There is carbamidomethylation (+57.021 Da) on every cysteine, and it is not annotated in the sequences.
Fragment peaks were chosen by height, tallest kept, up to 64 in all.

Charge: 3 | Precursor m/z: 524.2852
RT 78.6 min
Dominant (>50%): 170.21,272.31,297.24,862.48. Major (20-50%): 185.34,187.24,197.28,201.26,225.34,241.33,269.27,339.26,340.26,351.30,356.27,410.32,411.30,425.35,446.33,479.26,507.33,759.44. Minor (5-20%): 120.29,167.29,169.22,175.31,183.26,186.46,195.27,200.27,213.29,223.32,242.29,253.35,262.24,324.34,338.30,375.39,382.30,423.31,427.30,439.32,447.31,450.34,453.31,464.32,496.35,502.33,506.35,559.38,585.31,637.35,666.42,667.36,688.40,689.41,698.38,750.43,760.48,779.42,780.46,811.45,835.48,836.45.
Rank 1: LVDAQDAVAELAISR
Confidence: possible
Competing matches: LVDAQDAVAELALSR, possible
The sequence fits with Ile and with Leu.
Assigned peaks (top candidate): 175.31 (y1 +R), 262.24 (y2 +S), 375.39 (y3 +I), 446.33 (y4 +A), 559.38 (y5 +L), 688.40 (y6 +E), 759.44 (y7 +A), 213.29 (b2 +LV), 195.27 (b2-H2O), 447.31 (y4 isotope), 689.41 (y6 isotope), 760.48 (y7 isotope)

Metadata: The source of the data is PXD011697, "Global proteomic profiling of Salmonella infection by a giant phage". The sample analysed here came from Salmonella phage SPN3US. Recorded for this sample: material: cells; medium: M9CA medium with glucose. Proteins were digested with trypsin. Measured on Orbitrap Fusion Lumos. Fragment tolerance: 0.5 m/z.